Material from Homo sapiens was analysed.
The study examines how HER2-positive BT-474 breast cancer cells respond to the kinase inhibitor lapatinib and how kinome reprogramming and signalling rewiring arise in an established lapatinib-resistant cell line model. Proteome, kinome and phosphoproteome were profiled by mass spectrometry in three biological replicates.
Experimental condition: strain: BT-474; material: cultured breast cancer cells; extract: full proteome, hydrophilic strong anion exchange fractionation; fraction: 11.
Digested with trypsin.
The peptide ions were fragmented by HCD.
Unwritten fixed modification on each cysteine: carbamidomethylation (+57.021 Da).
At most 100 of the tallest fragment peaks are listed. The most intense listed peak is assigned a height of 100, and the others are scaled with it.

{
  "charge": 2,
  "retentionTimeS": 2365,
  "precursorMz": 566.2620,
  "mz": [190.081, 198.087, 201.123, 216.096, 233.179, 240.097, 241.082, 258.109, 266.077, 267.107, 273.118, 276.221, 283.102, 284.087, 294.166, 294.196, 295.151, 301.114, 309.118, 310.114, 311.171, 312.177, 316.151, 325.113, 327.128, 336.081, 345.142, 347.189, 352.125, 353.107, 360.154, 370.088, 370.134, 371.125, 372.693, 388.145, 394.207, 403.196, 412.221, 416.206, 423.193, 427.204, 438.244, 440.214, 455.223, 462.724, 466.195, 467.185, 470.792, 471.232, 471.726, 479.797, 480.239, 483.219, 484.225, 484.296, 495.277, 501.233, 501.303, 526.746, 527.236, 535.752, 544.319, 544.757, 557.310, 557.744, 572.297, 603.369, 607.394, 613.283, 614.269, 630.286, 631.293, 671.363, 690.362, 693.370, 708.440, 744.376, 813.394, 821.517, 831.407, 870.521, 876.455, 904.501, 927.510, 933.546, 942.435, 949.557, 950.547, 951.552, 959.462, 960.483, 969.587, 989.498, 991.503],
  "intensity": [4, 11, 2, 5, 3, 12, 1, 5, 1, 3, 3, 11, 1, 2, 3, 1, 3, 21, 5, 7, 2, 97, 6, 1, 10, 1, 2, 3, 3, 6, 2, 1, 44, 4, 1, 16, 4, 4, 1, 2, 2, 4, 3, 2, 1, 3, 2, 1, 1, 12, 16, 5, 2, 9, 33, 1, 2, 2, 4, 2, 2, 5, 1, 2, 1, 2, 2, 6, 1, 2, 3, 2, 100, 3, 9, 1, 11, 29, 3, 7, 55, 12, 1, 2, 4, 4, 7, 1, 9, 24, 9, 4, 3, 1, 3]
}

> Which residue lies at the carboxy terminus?
R = arginine.

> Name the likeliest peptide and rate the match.
[Carbamyl]-EQSIFGDHR - secure

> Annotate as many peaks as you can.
{"QS-H2O internal": 198.087, "SI internal": 201.123, "QS internal": 216.096, "a2": 273.118, "b2-H2O": 283.102, "b2-NH3": 284.087, "y2-H2O": 294.166, "y2-NH3": 295.151, "b2": 301.114, "GDH internal": 310.114, "y2": 312.177, "y5^2": 316.151, "a3": 360.154, "b3-H2O": 370.134, "y6^2": 372.693, "b3": 388.145, "y7^2": 416.206, "y3": 427.204, "y8-H2O^2": 471.232, "y8-NH3^2": 471.726, "y8^2": 480.239, "b4-H2O": 483.219, "y4": 484.225, "b4": 501.233, "prec-NH3^2": 557.744, "y5-H2O": 613.283, "y5-NH3": 614.269, "b5-H2O": 630.286, "y5": 631.293, "y6": 744.376, "y7-H2O": 813.394, "y7": 831.407, "y8-NH3": 942.435, "y8": 959.462}

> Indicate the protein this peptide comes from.
Drebrin (DBN1, Q16643), residues 253 to 261.

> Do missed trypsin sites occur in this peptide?
Zero.